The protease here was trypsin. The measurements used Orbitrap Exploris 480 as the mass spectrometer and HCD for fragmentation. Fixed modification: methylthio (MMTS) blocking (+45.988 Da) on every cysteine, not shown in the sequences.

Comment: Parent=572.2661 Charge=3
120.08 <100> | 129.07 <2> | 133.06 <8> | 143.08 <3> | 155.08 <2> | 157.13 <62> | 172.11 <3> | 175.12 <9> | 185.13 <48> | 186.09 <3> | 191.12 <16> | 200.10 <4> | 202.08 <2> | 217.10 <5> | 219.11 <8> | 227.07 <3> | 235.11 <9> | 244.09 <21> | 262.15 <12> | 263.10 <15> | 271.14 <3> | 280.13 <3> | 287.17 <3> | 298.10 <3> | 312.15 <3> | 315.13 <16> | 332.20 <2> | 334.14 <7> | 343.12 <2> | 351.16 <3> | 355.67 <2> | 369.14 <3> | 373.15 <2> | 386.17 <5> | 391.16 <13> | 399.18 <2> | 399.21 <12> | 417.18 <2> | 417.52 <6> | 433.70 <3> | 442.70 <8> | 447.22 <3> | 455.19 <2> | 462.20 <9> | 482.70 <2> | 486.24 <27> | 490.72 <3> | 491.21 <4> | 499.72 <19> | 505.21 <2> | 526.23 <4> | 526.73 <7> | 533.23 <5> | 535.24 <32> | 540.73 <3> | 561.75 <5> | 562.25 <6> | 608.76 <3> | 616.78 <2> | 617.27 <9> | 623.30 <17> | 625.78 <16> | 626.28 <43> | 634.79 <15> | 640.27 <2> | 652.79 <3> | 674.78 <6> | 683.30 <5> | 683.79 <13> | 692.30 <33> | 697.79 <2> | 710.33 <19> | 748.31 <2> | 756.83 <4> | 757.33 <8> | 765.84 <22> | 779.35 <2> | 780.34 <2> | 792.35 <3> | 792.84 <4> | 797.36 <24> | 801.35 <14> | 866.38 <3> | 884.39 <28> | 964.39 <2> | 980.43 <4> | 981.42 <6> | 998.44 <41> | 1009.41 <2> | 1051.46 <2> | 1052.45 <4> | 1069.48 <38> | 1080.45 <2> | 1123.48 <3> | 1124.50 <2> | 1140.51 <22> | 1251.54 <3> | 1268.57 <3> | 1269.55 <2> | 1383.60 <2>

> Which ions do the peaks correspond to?
120.08: imm F
143.08: int AA
157.13: a2
172.11: int QA-28
175.12: y1
185.13: b2
186.09: int AN
191.12: int AF-28
200.10: int QA
202.08: int NS
219.11: int AF
235.11: int FD-28
244.09: int DQ
262.15: y2
263.10: int FD
271.14: int QAA
312.15: y5^2
315.13: int DQA
332.20: b3
334.14: int AFD
355.67: y6^2
386.17: int DQAA
391.16: int FDQ
399.18: y7^2
399.21: y3
433.70: y8-18^2
442.70: y8^2
447.22: b4
462.20: int AFDQ
486.24: y4
490.72: y9-18^2
491.21: y9-17^2
499.72: y9^2
526.23: y10-18^2
526.73: y10-17^2
535.24: y10^2
561.75: y11-18^2
562.25: y11-17^2
623.30: y5
625.78: y12-18^2
626.28: y12-17^2
634.79: y12^2
683.30: y13-18^2
683.79: y13-17^2
692.30: y13^2
710.33: y6
756.83: y14-18^2
757.33: y14-17^2
765.84: y14^2
779.35: y7-18
780.34: y7-17
792.35: y15-18^2
792.84: y15-17^2
797.36: y7
801.35: y15^2
866.38: y8-18
884.39: y8
980.43: y9-18
981.42: y9-17
998.44: y9
1051.46: y10-18
1052.45: y10-17
1069.48: y10
1123.48: y11-17
1140.51: y11
1251.54: y12-17
1268.57: y12
1383.60: y13

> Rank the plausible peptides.
LAFDQAANSSSHSHSR
Reliability: 99%

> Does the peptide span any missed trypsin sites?
None present.

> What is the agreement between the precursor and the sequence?
Expected m/z 572.2679; deviation -3.2 ppm.

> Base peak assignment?
The ion imm F accounts for m/z 120.08: the immonium ion of phenylalanine.

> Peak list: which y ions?
y1, y2, y3, y4, y5, y6, y7, y8, y9, y10, y11, y12, y13, y14 and y15.